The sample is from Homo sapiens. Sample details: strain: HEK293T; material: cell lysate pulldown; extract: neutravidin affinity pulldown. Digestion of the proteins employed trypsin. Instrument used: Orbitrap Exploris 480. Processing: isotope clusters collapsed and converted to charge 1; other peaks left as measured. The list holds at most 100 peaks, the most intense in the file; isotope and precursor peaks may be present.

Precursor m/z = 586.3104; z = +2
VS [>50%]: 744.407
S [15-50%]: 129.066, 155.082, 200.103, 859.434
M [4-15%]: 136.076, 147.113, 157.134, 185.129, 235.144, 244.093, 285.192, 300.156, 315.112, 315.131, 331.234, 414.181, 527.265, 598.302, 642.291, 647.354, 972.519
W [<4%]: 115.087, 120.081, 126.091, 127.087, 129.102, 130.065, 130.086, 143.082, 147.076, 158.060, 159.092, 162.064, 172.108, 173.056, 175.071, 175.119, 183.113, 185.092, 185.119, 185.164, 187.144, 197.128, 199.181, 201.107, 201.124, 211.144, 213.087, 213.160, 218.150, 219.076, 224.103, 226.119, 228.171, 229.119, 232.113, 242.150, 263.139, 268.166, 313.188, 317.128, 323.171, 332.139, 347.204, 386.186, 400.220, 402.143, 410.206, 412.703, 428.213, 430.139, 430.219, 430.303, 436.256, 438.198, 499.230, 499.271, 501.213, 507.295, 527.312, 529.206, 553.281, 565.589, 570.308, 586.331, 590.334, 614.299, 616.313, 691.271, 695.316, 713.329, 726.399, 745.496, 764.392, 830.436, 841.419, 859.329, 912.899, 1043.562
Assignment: GAALDPGC(cam)VLAK
Reliability: secure
Modifications: carbamidomethylation on C8; Formula: C50H86N14O16S; Precursor error: -0.4 ppm; Matched intensity: 79%; Backbone bonds with an ion: 10 of 11; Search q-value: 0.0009; Observed mass: 1170.606 Da; Order taken from the database: G1-A2
Fragment ions: 115.087 -> internal AA-CO, 127.087 -> internal PG-CO, 129.066 -> b2, 129.102 -> y1-H2O, 130.086 -> y1-NH3, 143.082 -> internal AA, 147.113 -> y1, 155.082 -> internal PG, 157.134 -> internal AL-CO, 172.108 -> a3, 185.092 -> internal DP-CO, 185.129 -> internal AL, 185.164 -> internal VL-CO, 200.103 -> b3, 201.107 -> b3 isotope, 201.124 -> y2-NH3, 213.087 -> internal DP, 213.160 -> internal VL, 218.150 -> y2, 229.119 -> internal LD, 285.192 -> a4, 300.156 -> internal ALD, 313.188 -> b4, 315.112 -> internal PGC(cam), 317.128 -> internal GC(cam)V, 331.234 -> y3, 400.220 -> a5, 410.206 -> b5-H2O, 414.181 -> internal PGC(cam)V, 428.213 -> b5, 430.139 -> internal DPGC(cam), 430.219 -> y8++, 430.303 -> y4, 527.265 -> internal PGC(cam)VL, 590.334 -> y5, 598.302 -> internal PGC(cam)VLA, 647.354 -> y6, 744.407 -> y7, 841.419 -> y8-H2O, 859.434 -> y8, 972.519 -> y9, 1043.562 -> y10